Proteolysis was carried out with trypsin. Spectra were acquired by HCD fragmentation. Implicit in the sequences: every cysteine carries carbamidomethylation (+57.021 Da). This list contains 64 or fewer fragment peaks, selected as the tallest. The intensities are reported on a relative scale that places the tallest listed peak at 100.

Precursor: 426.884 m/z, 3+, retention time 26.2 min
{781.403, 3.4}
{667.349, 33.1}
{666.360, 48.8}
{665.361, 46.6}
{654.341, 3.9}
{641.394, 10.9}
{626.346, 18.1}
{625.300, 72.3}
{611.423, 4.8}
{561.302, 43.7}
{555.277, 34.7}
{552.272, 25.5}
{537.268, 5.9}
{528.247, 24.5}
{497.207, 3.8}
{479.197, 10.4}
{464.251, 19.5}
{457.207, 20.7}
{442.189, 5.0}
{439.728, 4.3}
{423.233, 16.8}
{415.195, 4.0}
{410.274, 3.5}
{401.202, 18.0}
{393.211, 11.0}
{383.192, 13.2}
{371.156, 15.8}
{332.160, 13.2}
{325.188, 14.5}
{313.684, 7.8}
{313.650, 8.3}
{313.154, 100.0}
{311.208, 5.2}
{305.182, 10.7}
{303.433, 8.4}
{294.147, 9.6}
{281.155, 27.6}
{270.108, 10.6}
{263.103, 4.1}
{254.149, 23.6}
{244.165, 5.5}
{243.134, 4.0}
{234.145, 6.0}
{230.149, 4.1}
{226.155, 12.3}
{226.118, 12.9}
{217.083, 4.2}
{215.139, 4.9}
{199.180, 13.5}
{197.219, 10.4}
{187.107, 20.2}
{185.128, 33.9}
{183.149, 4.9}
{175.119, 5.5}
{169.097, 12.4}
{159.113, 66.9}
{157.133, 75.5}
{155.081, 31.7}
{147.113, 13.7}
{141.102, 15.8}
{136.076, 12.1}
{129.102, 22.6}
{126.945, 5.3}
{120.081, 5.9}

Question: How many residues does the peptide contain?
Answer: 12 amino acid residues.

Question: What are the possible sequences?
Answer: AITDPGVPAYM[Oxidation]K (high, 99%)

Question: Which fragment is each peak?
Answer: 129.102 [y1-H2O] | 136.076 [imm. Y] | 147.113 [y1] | 157.133 [a2] | 185.128 [b2] | 230.149 [y2-CH4SO] | 254.149 [internal PGV] | 270.108 [internal DPG] | 281.155 [y5-CH4SO++] | 294.147 [y2] | 313.154 [y5++] | 325.188 [internal GVPA] | 332.160 [internal PAY] | 371.156 [internal TDPG] | 383.192 [b4-H2O] | 393.211 [y3-CH4SO] | 401.202 [b4] | 439.728 [y8++] | 457.207 [y3] | 464.251 [y4-CH4SO] | 479.197 [internal PAYM[Oxidation]] | 528.247 [y4] | 537.268 [b6-H2O] | 555.277 [b6] | 561.302 [y5-CH4SO] | 625.300 [y5] | 626.346 [a7] | 654.341 [b7]

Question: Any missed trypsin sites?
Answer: None.

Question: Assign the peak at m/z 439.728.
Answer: Identity of m/z 439.728: y8++ - the last 8 residues (PGVPAYMK), charge 2+.

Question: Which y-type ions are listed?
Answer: y1, y2, y3, y4, y5 and y8.

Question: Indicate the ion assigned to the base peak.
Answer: Peak m/z 313.154 -> y5++: the last 5 residues (PAYMK), charge 2+.